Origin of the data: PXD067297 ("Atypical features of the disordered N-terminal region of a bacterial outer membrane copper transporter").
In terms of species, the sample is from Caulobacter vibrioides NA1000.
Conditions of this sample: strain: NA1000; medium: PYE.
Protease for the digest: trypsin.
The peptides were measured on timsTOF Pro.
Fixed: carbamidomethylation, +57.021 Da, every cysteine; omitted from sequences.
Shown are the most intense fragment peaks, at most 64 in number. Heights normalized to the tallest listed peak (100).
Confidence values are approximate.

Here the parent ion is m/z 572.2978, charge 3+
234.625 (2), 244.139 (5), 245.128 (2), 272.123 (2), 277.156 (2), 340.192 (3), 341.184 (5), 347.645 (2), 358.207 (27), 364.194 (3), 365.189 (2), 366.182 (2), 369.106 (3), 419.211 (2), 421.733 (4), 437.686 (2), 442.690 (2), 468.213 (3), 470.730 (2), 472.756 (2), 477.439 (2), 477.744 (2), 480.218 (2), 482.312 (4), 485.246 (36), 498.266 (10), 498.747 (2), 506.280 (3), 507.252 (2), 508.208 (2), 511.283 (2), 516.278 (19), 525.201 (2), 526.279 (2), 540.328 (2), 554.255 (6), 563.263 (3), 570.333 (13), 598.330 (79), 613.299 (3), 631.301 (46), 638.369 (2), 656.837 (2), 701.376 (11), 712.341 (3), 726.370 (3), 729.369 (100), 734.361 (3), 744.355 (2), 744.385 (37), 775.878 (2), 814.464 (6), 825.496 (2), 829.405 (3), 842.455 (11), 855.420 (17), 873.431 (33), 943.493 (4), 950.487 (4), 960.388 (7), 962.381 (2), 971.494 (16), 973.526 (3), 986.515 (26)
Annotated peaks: 358.21 [y_3 +PNK]; 516.28 [y_5 +GT]; 631.30 [y_6 +D]; 744.39 [y_7 +L]; 873.43 [y_8 +E]; 986.52 [y_9 +I]; 485.25 [b_4]; 598.33 [b_5 +L]; 729.37 [b_6 +M]; 365.19 [b_6(2+)]; 842.46 [b_7 +I]; 421.73 [b_7(2+)]; 971.49 [b_8 +E]; 341.18 [y_3-17]; 498.27 [y_5-18]; 613.30 [y_6-18]; 726.37 [y_7-18]; 855.42 [y_8-18]; 712.34 [b_6-17]; 477.74 [b_8-17(2+)]; 775.88 [b_14-18(2+)]; 570.33 [a_5]; 701.38 [a_6]; 814.46 [a_7]
Interpretation: RVDNLMIELDGTPNK, probability 99%
Chemical formula: C72H123N21O25S | Mass error: -0.2 ppm | Backbone bonds with an ion: 8 of 14 | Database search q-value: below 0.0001 | From protein: Enolase (eno, B8GW68) | Location: 89-103 | Organism: Caulobacter vibrioides | Measured neutral mass: 1713.872 Da